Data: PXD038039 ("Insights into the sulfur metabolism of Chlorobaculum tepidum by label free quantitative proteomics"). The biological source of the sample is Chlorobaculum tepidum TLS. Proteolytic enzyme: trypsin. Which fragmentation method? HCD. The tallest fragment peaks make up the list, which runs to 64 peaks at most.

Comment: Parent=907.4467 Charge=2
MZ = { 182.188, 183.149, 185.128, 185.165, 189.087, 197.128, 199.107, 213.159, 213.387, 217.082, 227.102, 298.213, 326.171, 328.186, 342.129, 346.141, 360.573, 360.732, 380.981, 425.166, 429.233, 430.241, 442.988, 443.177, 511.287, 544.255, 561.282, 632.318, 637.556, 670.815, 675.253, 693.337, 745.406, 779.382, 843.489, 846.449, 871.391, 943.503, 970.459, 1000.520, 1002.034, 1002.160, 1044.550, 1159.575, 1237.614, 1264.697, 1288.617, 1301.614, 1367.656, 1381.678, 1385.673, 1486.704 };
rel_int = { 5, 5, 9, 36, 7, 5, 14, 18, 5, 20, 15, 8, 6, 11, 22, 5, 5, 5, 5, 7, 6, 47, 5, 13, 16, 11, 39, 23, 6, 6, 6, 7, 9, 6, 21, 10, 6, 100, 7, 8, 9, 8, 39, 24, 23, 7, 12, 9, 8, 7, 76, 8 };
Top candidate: VLDTPEDTPTLAPSAMR (confidence 90%)
Modified residues: none; Elemental formula: C77H128N20O28S; Calculated mass: 1812.8928 Da; Mass error: -7.7 ppm; From protein: tRNA-specific 2-thiouridylase MnmA (mnmA, Q8KBD3); Protein positions: 38-54; Protein's organism: Chlorobaculum tepidum; Observed mass: 1812.879 Da
Peak assignments: {"internal LA": 185.13, "a(2)": 185.17, "internal DT-CO": 189.09, "internal TP": 199.11, "b(2)": 213.16, "internal DT": 217.08, "internal PE": 227.10, "b(3)": 328.19, "internal PED": 342.13, "b(4)": 429.23, "internal DTPE": 443.18, "y(5)-NH3": 544.26, "y(5)": 561.28, "y(6)": 632.32, "y(13)++": 693.34, "y(7)": 745.41, "y(8)": 846.45, "y(9)": 943.50, "y(10)": 1044.55, "y(11)": 1159.58, "y(12)": 1288.62, "y(13)-H2O": 1367.66, "y(13)": 1385.67}